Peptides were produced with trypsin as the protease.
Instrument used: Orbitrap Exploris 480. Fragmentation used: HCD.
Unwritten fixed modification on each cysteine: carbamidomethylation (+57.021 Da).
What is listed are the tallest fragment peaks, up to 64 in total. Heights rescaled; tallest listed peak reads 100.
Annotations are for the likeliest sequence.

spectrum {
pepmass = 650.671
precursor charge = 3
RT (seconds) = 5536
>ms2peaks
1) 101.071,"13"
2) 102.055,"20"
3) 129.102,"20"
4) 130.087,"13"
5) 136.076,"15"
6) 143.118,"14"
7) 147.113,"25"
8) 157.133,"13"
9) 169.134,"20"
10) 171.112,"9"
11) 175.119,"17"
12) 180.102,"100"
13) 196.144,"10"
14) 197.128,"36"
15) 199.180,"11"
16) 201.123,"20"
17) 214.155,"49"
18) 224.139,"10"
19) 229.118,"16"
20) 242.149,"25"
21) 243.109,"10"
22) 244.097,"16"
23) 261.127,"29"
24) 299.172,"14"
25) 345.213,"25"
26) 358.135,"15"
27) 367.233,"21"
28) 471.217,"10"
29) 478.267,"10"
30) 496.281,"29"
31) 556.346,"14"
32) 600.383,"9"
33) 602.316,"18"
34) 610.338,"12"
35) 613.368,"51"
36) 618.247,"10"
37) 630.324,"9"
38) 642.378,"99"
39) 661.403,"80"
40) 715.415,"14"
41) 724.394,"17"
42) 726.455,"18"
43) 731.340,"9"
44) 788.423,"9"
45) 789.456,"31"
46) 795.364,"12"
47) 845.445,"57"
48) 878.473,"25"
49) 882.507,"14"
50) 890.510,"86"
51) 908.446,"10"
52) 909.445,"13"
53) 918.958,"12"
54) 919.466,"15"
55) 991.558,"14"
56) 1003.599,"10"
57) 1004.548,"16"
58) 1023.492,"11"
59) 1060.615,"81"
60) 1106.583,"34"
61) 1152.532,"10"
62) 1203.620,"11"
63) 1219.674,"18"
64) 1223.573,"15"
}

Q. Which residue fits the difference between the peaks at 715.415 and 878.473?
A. Difference 163.058, in line with tyrosine (Y) (residue mass 163.063).

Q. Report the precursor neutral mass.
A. 1948.991 Da, calculated as (m/z − 1.00728) × 3.

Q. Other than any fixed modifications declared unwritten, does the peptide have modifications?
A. Yes, report oxidation on M2.

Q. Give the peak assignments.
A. 147.113 = y1 | 345.213 = y3 | 600.383 = y5 | 715.415 = y6 | 878.473 = y7 | 991.558 = y8 | 496.281 = y8 2+ | 1106.583 = y9 | 1219.674 = y10 | 610.338 = y10 2+ | 724.394 = y12 2+ | 788.423 = y13 2+ | 845.445 = y14 2+ | 918.958 = y15 2+ | 261.127 = b2 | 731.340 = b6 | 129.102 = y1-H2O | 130.087 = y1-NH3 | 197.128 = b2-CH4SO | 358.135 = int. NQD | 471.217 = int. NQDI | 101.071 = imm. Q | 136.076 = imm. Y | 919.466 = y15 2+ M+1

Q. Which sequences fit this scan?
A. LM[Oxidation]NQDIIDLYDRVPTK, probability 0.99
Apparently also in the isolation window: QLGITQPLLYR (2+), giving 175.119 = y1 | 242.149 = b2 | 299.172 = b3 | 661.403 = y5 | 890.510 = y7 | 1003.599 = y8 | 1060.615 = y9